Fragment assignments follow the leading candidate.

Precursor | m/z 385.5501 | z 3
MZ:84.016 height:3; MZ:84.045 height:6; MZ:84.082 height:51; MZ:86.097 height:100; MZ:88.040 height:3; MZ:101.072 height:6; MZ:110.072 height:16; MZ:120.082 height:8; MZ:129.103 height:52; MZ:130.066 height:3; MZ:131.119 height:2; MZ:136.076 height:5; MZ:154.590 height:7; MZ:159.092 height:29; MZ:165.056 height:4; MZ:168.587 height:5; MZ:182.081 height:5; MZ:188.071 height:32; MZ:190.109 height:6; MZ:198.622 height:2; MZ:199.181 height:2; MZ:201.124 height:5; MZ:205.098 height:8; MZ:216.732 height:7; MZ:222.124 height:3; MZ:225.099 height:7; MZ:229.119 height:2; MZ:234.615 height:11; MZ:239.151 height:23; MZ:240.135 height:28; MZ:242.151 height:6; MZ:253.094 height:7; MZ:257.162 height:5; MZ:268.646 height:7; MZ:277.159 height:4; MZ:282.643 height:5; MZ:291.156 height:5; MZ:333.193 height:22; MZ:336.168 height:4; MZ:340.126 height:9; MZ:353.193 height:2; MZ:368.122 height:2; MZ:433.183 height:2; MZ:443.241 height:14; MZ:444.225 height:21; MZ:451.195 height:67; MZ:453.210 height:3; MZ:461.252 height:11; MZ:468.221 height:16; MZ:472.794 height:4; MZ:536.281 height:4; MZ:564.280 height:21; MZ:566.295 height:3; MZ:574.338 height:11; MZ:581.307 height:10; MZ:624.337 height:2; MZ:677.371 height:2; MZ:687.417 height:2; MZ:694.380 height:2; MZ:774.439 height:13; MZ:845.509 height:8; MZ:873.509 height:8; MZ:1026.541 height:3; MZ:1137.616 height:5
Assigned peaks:
m/z 205.098: y1 +W
m/z 333.193: y2 +K
m/z 461.252: y3 +Q
m/z 574.338: y4 +I
m/z 687.417: y5 +L
m/z 1026.541: y8 +SHD
m/z 353.193: b3 +KSH
m/z 468.221: b4 +D
m/z 234.615: b4^2
m/z 581.307: b5 +L
m/z 291.156: b5^2
m/z 443.241: y3-H2O
m/z 444.225: y3-NH3
m/z 336.168: b3-NH3
m/z 168.587: b3-NH3^2
m/z 451.195: b4-NH3
m/z 564.280: b5-NH3
m/z 282.643: b5-NH3^2
m/z 677.371: b6-NH3
m/z 201.124: internal DL-CO
m/z 225.099: internal SH
m/z 229.119: internal DL
m/z 242.151: internal IQ
m/z 253.094: internal HD
m/z 257.162: internal QK
m/z 340.126: internal SHD
m/z 453.210: internal SHDL
m/z 84.045: immonium Q-NH3
m/z 84.082: immonium K-NH3
m/z 86.097: immonium L/I
m/z 88.040: immonium D
m/z 101.072: immonium Q
m/z 110.072: immonium H
m/z 159.092: immonium W
Top candidate: KSHDLIQKW 99%
Modified residues: none; Elemental formula: C53H83N15O14; Monoisotopic mass: 1153.6244 Da; Share of listed intensity explained: 66%; Neutral mass: 1153.628 Da

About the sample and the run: Source organism: Homo sapiens. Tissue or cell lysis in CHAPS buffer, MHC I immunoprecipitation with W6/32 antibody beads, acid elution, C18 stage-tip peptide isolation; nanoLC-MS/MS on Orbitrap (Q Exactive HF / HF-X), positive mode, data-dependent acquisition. Sample details: extract: MHC class I immunoprecipitated peptides. The workflow contained no protease digestion step.